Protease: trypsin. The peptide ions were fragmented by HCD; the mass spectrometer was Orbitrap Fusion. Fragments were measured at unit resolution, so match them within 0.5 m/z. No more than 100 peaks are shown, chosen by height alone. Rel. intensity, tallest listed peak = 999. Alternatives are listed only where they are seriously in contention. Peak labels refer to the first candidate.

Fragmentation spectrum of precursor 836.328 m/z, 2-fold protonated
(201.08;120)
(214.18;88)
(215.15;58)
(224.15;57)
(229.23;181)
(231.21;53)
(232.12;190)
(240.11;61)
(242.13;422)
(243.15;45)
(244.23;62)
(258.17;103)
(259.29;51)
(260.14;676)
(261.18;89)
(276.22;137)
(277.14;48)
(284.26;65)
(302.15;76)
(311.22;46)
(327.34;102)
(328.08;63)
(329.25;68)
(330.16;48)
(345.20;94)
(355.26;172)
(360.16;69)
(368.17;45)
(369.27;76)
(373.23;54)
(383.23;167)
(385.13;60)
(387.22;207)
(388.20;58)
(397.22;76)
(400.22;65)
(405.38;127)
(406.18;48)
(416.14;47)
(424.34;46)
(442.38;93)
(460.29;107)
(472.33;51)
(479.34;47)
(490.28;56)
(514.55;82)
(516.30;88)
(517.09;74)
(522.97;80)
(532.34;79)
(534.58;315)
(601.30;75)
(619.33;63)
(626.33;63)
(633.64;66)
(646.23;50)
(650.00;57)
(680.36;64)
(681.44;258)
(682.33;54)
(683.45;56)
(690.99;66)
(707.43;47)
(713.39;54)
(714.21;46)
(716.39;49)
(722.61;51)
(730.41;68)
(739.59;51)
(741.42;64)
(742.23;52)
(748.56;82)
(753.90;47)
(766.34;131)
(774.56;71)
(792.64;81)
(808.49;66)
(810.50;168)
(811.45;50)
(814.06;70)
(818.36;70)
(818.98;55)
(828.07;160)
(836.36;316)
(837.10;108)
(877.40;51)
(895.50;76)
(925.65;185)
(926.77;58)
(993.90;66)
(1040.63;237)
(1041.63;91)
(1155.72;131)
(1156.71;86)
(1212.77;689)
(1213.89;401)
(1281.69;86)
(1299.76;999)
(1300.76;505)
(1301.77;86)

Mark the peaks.
y2 at 276.22, y3 at 405.38, y4 at 534.58, y5 at 681.44, y6 at 810.50, y7 at 925.65, y8 at 1040.63, y9 at 1155.72, y10 at 1212.77, y11 at 1299.76, b3 at 260.14, b4 at 373.23, b5 at 460.29, y3-H2O at 387.22, y4-H2O at 516.30, y6-H2O at 792.64, y11-H2O at 1281.69, b3-H2O at 242.13, b4-H2O at 355.26, b5-H2O at 442.38, a3 at 232.12, y3-H2O M+1 at 388.20, y3 M+1 at 406.18, y5 M+1 at 682.33, y6 M+1 at 811.45, y7 M+1 at 926.77, y8 M+1 at 1041.63, y9 M+1 at 1156.71, y10 M+1 at 1213.89, y11 M+1 at 1300.76

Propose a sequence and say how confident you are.
1. DGSLSGDDDEFEEEK, secure, 99%